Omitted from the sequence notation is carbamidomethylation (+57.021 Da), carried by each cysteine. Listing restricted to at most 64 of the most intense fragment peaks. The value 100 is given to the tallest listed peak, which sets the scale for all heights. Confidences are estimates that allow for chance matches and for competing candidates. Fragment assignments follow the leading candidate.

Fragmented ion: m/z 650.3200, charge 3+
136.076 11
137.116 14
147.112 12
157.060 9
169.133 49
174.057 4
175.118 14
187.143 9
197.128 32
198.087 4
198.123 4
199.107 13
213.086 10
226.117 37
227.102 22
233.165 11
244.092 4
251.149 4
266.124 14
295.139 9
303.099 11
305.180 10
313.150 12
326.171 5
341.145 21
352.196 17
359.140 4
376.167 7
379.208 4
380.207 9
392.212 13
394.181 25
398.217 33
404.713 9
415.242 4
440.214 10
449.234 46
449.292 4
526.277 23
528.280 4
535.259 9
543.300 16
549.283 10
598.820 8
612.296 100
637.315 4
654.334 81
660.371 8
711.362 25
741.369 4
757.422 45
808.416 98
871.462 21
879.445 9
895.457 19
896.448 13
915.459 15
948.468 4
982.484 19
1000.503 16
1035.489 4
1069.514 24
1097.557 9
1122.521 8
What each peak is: y1 = 147.112; y3 = 305.180; y4 = 392.212; y5 = 449.234; y6 = 612.296; y7 = 711.362; y8 = 808.416; y8(2+) = 404.713; y9 = 895.457; y10 = 982.484; y11 = 1069.514; y11(2+) = 535.259; b3 = 398.217; b4 = 526.277; b5 = 654.334; b7 = 879.445; b3-H2O = 380.207; b8-H2O = 948.468; b9-H2O = 1035.489; b10-H2O = 1122.521; a2 = 233.165; PV-CO internal = 169.133; PV internal = 197.128; QP-CO internal = 198.123; QP internal = 226.117; IH internal = 251.149; HQ internal = 266.124; PQS-H2O internal = 295.139; PQS internal = 313.150; IHQ internal = 379.208; HQQ internal = 394.181; imm(Y) = 136.076
Ranked matches:
1. FIHQQPQSSSPVYGSSAK picked at isotope +1 [very likely]
Modifications: none; Monoisotopic mass: 1946.9486 Da; Bond coverage: 13 of 17; Source protein: Paxillin (PXN, P49023); Residues: 76-93; Observed mass: 1947.938 Da (M+1 peak); Order not shown by the fragments: F1-H3, P6-Q7, S16-A17

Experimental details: Sample from Homo sapiens. Experimental condition: material: eutopic endometrial stromal cells; clinical group: control (no endometriosis); method: SILAC spike-in standard, Q Exactive LC-MS/MS. Cleaved with trypsin. The spectra were recorded with HCD fragmentation.